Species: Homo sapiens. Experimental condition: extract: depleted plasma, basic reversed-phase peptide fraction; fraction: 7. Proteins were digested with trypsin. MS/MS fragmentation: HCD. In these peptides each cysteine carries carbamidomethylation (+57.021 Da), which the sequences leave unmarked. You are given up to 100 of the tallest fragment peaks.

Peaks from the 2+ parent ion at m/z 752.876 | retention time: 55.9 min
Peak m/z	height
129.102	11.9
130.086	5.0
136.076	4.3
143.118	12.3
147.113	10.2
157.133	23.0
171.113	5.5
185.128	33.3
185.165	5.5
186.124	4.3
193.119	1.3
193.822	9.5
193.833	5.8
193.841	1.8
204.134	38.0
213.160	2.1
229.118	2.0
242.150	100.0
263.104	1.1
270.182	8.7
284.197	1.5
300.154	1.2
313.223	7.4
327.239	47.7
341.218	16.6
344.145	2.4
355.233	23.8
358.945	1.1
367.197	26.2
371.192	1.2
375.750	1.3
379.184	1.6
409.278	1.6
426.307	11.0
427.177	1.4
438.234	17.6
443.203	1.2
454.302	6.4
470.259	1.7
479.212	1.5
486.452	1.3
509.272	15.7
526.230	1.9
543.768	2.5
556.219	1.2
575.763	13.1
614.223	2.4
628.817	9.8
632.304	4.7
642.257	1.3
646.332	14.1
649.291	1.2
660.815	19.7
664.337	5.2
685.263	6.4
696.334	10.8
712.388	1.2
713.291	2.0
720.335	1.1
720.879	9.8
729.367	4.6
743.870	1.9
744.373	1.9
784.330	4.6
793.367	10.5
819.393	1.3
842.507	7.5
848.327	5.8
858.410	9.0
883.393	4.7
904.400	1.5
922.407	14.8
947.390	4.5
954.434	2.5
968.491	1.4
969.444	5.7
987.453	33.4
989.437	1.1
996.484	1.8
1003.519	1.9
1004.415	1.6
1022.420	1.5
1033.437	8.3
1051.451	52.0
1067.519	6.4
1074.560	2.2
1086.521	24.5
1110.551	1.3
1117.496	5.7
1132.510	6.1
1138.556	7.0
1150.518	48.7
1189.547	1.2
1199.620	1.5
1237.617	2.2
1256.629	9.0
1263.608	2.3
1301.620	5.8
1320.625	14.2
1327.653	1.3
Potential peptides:
1) LAGLVEEM[+15.9949]HAAYGK (confidence 99%)
Chemical formula: C66H105N17O21S; Matched intensity: 88%; Precursor neutral mass: 1503.737 Da
Peak identities: 129.102: y1-H2O, 130.086: y1-NH3, 136.076: imm(Y), 143.118: int GL-CO, 147.113: y1, 157.133: a2, 171.113: int GL, 185.128: b2, 185.165: int LV-CO, 186.124: y2-H2O, 204.134: y2, 213.160: int LV, 229.118: int VE, 242.150: b3, 270.182: int GLV, 327.239: a4, 341.218: int AGLV, 355.233: b4, 367.197: y3, 426.307: a5, 427.177: int M[+15.9949]HAA, 438.234: y4, 443.203: int HAAY, 454.302: b5, 509.272: y5, 526.230: y9++, 543.768: y10-CH4SO++, 575.763: y10++, 628.817: y12-CH4SO++, 632.304: y11++, 646.332: y6, 660.815: y12++, 664.337: y13-CH4SO++, 696.334: y13++, 712.388: b7, 720.879: precursor-CH4SO++, 729.367: y7-CH4SO, 743.870: precursor-H2O++, 744.373: precursor-H2O++ isotope, 793.367: y7, 858.410: y8-CH4SO, 904.400: y8-H2O, 922.407: y8, 968.491: a9, 987.453: y9-CH4SO, 996.484: b9, 1003.519: b10-CH4SO, 1033.437: y9-H2O, 1051.451: y9, 1067.519: b10, 1074.560: b11-CH4SO, 1086.521: y10-CH4SO, 1132.510: y10-H2O, 1138.556: b11, 1150.518: y10, 1237.617: b12-CH4SO, 1256.629: y12-CH4SO, 1263.608: y11, 1301.620: b12, 1320.625: y12